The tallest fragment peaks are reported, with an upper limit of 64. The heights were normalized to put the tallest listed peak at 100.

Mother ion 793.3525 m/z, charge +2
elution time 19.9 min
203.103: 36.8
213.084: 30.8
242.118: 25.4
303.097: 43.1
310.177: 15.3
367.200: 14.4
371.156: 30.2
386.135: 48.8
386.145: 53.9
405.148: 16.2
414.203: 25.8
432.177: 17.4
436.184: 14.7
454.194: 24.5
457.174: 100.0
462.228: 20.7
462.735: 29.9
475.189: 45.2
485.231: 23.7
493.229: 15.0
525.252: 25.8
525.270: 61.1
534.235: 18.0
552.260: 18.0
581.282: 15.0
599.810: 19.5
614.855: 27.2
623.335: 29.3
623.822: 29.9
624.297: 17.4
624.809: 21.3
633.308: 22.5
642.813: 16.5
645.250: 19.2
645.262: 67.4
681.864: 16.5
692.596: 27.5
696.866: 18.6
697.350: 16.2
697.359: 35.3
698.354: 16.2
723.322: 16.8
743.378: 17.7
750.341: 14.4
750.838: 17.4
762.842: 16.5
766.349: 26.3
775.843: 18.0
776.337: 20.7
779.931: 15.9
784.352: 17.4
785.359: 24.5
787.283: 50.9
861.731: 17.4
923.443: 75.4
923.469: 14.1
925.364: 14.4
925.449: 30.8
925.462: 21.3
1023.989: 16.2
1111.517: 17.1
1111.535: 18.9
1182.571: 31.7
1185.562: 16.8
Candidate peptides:
  [Acetyl]-METASTPEATGTGKY (99%)
Calculated mass: 1584.6978 Da
Protein: Partner of Y14 and mago (Pym1, Q8CHP5)
Protein positions: 1-15
Taxon: Mus musculus
Precursor neutral mass: 1584.690 Da
Order not shown by the fragments: M1-E2, S5-T6, P7-E8, A9-T10, G11-T12, K14-Y15
What each peak is:
b2 303.10
y2 310.18
y3 367.20
b3-H2O 386.14
b4-H2O 457.17
y9 2+ 462.23
b4 475.19
y5 525.27
y13-H2O 2+ 633.31
b6-H2O 645.25
y7 697.35
prec-H2O 2+ 784.35
y9 923.44
y11 1111.54
y12 1182.57

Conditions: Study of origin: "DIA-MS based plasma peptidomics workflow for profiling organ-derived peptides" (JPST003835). Sampled organism(s): Mus musculus. The peptides were analyzed without enzymatic digestion. Mass spectrometer: timsTOF HT.